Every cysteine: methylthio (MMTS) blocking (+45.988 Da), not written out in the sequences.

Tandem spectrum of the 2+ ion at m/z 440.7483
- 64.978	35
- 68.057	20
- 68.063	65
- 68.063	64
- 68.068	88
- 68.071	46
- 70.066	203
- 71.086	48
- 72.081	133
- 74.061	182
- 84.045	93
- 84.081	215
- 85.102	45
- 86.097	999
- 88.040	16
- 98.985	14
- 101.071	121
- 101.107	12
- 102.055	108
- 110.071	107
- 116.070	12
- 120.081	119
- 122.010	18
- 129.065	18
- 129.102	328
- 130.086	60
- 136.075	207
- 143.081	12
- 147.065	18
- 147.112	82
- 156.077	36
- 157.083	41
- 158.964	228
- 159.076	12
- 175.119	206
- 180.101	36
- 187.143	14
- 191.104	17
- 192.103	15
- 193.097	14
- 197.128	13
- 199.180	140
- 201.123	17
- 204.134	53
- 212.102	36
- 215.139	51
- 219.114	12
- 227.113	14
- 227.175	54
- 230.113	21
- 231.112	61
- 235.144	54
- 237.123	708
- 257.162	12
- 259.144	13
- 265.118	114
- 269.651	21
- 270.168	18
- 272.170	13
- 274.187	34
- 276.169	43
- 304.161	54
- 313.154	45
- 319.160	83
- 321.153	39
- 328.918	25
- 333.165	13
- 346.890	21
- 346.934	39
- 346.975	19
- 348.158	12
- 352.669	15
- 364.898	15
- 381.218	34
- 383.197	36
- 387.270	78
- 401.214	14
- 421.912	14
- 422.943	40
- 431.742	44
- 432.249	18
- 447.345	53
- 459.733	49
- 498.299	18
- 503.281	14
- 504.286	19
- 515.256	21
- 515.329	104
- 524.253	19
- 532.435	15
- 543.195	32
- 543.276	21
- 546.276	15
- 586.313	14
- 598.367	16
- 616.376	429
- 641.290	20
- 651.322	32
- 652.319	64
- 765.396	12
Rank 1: TYTQLVR - 0.99
Modified residues: none
Elemental formula: C39H65N11O12
Monoisotopic mass: 879.4814 Da
Mass error: +0.7 ppm
Matched intensity: 50%
Cleavages seen: 5 of 6
Protein match: U5 small nuclear ribonucleoprotein 200 kDa helicase (SNRNP200, O75643)
Residues: 604-610
Organism: Homo sapiens
Residues the ladder does not order: T1-Y2
Peak annotations: Imm-L/I at 86.097 | a(2) at 237.123 | y(5) at 616.376 | Imm-Y at 136.075 | y(1) at 175.119 | a(1) at 74.061 | Imm-V at 72.081 | Imm-Q at 101.071 | b(2) at 265.118 | y(4) at 515.329 | Imm-Q-NH3 at 84.045 | y(3) at 387.270 | precursor-H2O++ at 431.742 | internal TQ-H2O at 212.102 | y(6)-H2O++ at 381.218 | y(2) at 274.187 | internal TQ at 230.113 | y(4)-NH3 at 498.299 | y(5)-H2O at 598.367 | y(2)-NH3 at 257.162 | b(3)-H2O at 348.158

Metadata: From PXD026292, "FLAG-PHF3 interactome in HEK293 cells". The material is from Homo sapiens. The sample: strain: HEK293T; material: cells (anti-FLAG immunoprecipitate); time: 48 h after transfection; extract: glycine eluate, trypsin digest. The digestion used trypsin. The fragmentation method was HCD, and the measurements were made on Q Exactive.